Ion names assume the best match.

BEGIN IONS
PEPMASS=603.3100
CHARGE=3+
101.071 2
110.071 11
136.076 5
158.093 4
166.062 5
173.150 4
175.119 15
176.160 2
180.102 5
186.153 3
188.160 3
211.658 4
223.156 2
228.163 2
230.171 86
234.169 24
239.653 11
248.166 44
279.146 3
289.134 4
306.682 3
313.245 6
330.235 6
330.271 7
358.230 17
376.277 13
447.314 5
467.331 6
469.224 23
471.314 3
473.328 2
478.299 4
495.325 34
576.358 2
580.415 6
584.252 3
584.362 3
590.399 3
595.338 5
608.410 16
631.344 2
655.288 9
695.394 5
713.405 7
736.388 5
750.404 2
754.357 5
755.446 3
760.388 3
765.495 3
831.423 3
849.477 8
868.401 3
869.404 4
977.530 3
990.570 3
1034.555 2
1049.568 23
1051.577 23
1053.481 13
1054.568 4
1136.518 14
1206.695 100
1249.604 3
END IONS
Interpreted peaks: 175.12 (y(1)) | 469.22 (y(3)) | 584.25 (y(4)) | 655.29 (y(5)) | 754.36 (y(6)) | 868.40 (y(7)) | 1053.48 (y(9)) | 495.33 (b(2)) | 248.17 (b(2)^2) | 608.41 (b(3)) | 755.45 (b(4)) | 1054.57 (b(7)) | 158.09 (y(1)-NH3) | 289.13 (y(2)-NH3) | 1136.52 (y(10)-CH4SO) | 1249.60 (y(11)-CH4SO) | 478.30 (b(2)-NH3) | 239.65 (b(2)-NH3^2) | 590.40 (b(3)-H2O) | 990.57 (b(7)-CH4SO) | 330.27 (a(1)) | 467.33 (a(2)) | 580.42 (a(3)) | 101.07 (immonium Q) | 110.07 (immonium H) | 136.08 (immonium Y) | 230.17 (whole tag)
Possible identities:
* K[TMT6plex]HIM[Oxidation]GQNVADYMR: fairly confident, 90%
* [TMT6plex]-KHIM[Oxidation]GQNVADYMR: doubtful, 5%
Molecular formula: C74[13C]4H127N22[15N]O22S2
Intensity explained: 52%
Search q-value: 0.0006

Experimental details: The biological source of the sample is Homo sapiens. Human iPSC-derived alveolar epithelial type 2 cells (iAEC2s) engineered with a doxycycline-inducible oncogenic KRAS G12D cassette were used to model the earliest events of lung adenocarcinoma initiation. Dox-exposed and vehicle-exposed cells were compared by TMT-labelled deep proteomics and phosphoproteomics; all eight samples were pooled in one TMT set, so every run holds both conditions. Recorded for this sample: strain: iPSC line with NKX2-1 GFP and SFTPC tdTomato reporters; material: iPSC-derived alveolar epithelial type 2 cells; genotype: doxycycline-inducible KRAS G12D in AAVS1; extract: whole proteome; tmt mix: doxycycline vs vehicle. Cleaved with trypsin. Spectra from Q Exactive HF-X. Note that fragments of known charge are reported as if singly charged.